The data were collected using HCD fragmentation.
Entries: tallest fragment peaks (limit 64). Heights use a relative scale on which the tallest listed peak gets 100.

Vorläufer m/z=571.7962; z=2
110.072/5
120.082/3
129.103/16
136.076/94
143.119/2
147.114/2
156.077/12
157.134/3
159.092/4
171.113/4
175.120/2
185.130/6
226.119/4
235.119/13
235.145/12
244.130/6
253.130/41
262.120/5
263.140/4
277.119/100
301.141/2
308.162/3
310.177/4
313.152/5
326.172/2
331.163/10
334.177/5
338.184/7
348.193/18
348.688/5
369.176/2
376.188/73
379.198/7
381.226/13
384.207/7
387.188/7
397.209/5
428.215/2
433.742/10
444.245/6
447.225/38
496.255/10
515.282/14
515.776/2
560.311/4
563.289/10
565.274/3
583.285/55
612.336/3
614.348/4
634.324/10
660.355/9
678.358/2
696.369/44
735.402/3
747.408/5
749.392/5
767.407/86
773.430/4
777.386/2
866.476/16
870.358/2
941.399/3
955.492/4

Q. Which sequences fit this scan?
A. [Acetyl]-AYVALSDKPH
Confidence: 99%

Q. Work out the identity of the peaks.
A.
  110.072 imm. H
  136.076 imm. Y
  143.119 int. VA-CO
  156.077 y(1)
  157.134 int. AL-CO
  171.113 int. VA
  185.130 int. AL
  235.119 y(2)-H2O
  235.145 int. YV-CO
  244.130 int. DK
  253.130 y(2)
  263.140 int. YV
  277.119 b(2)
  313.152 int. SDK-H2O
  331.163 int. SDK
  334.177 int. YVA
  348.193 a(3)
  348.688 y(6)++
  376.188 b(3)
  381.226 y(3)
  384.207 y(7)++
  387.188 int. ALSD
  428.215 int. SDKP
  433.742 y(8)++
  444.245 int. LSDK
  447.225 b(4)
  496.255 y(4)
  560.311 b(5)
  563.289 precursor-NH3++
  565.274 y(5)-H2O
  583.285 y(5)
  678.358 y(6)-H2O
  696.369 y(6)
  749.392 y(7)-H2O
  767.407 y(7)
  866.476 y(8)